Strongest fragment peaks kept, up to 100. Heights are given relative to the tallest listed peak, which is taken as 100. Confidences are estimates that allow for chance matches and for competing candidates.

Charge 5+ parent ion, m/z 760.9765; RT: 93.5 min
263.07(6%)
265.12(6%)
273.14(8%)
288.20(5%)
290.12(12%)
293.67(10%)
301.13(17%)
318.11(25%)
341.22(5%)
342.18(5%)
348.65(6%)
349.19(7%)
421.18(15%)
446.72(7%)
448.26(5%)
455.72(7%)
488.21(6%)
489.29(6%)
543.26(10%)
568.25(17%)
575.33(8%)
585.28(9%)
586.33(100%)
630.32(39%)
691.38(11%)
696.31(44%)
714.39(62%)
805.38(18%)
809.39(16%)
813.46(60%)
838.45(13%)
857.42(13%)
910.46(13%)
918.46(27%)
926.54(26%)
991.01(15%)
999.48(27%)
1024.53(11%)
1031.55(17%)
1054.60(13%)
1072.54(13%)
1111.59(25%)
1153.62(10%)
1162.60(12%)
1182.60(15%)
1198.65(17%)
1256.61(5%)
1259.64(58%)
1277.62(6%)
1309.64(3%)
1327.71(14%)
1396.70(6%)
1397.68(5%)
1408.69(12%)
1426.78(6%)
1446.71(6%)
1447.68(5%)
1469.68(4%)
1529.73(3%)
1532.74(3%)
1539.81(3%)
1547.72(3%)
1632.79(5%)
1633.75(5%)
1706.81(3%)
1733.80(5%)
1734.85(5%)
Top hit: HAPDFQITYCVDPLRQAIAESWPMILDDSNARK
Confidence in the match: 0.90
Mods: none; Elemental formula: C168H258N46O51S2; Monoisotopic mass: 3799.8451 Da; Error: +0.3 ppm; Explained intensity: 37%; Bonds covered: 12 of 32; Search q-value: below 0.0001; Protein match: L-threonine 3-dehydrogenase, mitochondrial (Tdh, Q8K3F7); Precursor neutral mass: 3799.846 Da
Identified fragments:
mz,ion
575.33,y5
805.38,y7
918.46,y8
1031.55,y9
1162.60,y10
1259.64,y11
630.32,y11 2+
1532.74,y13
421.18,b4
568.25,b5
696.31,b6
348.65,b6 2+
809.39,b7
910.46,b8
455.72,b8 2+
999.48,b26 3+
446.72,b8-H2O 2+
1469.68,b13-H2O
1547.72,b27-NH3 2+
318.11,int CVD

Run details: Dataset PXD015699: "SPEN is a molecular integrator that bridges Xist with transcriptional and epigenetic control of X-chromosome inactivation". Material from Mus musculus was analysed. Conditions of this sample: material: nuclear extract; extract: GFP-trap immunoprecipitate. Digestion protease: trypsin. Peptides were fragmented with HCD and the spectra were recorded on Q Exactive HF-X.